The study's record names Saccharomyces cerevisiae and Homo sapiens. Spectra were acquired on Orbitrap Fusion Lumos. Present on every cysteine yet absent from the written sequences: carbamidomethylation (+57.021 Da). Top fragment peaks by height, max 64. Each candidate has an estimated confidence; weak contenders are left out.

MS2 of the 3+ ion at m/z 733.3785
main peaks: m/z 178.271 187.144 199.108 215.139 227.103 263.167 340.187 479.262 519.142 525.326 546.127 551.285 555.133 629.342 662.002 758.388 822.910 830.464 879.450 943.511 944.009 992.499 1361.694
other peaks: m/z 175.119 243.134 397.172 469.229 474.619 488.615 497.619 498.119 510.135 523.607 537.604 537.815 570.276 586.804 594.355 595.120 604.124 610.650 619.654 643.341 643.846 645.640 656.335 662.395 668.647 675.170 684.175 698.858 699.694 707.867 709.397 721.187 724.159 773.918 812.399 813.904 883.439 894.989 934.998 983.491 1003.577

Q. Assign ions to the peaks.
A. 662.002 -> y17(3+), 263.167 -> y4(2+), 525.326 -> y4, 187.144 -> a2, 992.499 -> y17(2+), 879.450 -> y15(2+), 944.009 -> y17-H3PO4(2+) 13C, 227.103 -> int. PE, 943.511 -> y17-H3PO4(2+), 822.910 -> y14(2+), 215.139 -> b2, 758.388 -> y13(2+), 199.108 -> int. PE-CO, 830.464 -> y15-H3PO4(2+), 340.187 -> int. LPE, 551.285 -> y9(2+), 586.804 -> y10(2+), 469.229 -> int. PELE, 773.918 -> y14-H3PO4(2+), 709.397 -> y13-H3PO4(2+), 643.846 -> y11(2+) 13C, 643.341 -> y11(2+), 894.989 -> y16-H3PO4(2+), 537.815 -> y10-H3PO4(2+), 243.134 -> int. EL, 983.491 -> y17-H2O(2+), 1003.577 -> y9-H3PO4, 707.867 -> y12(2+), 813.904 -> y14-H2O(2+), 594.355 -> y11-H3PO4(2+), 698.858 -> y12-H2O(2+), 175.119 -> y1, 699.694 -> y18(3+), 570.276 -> int. PELET

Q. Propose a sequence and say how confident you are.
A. TLPELETELAPAVQT[+79.9663]PPRR (0.99)